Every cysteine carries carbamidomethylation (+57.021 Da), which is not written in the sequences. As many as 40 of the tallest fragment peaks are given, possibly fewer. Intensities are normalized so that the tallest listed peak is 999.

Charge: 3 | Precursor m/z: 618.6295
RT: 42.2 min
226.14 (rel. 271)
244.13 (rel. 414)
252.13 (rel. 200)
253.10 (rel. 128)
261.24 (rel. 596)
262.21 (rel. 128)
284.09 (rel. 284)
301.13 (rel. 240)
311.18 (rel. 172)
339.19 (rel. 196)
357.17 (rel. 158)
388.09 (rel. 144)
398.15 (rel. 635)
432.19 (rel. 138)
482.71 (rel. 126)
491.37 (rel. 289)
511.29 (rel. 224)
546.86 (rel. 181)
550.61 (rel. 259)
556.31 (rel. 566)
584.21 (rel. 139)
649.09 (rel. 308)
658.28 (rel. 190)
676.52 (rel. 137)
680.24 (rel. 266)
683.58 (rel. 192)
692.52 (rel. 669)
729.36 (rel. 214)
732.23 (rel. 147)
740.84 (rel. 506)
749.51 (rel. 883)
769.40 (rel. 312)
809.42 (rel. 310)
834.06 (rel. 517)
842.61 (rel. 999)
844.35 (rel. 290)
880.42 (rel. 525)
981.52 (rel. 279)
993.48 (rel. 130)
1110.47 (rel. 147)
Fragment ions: y2 261.24, y3 398.15, y4 511.29, y5 658.28, y6 729.36, y7 844.35, y8 981.52, y8^2 491.37, y9 1110.47, y10^2 649.09, y11^2 692.52, y12^2 749.51, y13^2 842.61, b3 357.17, y2-NH3 244.13, y9-H2O^2 546.86, b3-H2O 339.19, y8-NH3^2 or y8-H2O^2 482.71
Proposed peptide: GLWNSWEHDAFIHNK, 99%
Monoisotopic mass: 1852.8645 Da | Precursor mass error: +1.2 ppm | Cleavages seen: 12 of 14 | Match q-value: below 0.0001 | Observed mass: 1852.867 Da | Residues whose order the peaks leave open: G1-L2, N14-K15

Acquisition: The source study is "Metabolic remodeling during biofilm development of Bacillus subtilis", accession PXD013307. Source organism: Bacillus subtilis subsp. subtilis NCIB 3610 = ATCC 6051 = DSM 10. Conditions of this sample: strain: NCIB 3610; material: pellicle biofilm cells; time: 28 h. Digested with trypsin. Which fragmentation method? HCD. Low-resolution MS/MS; allow 0.5 m/z on fragment masses.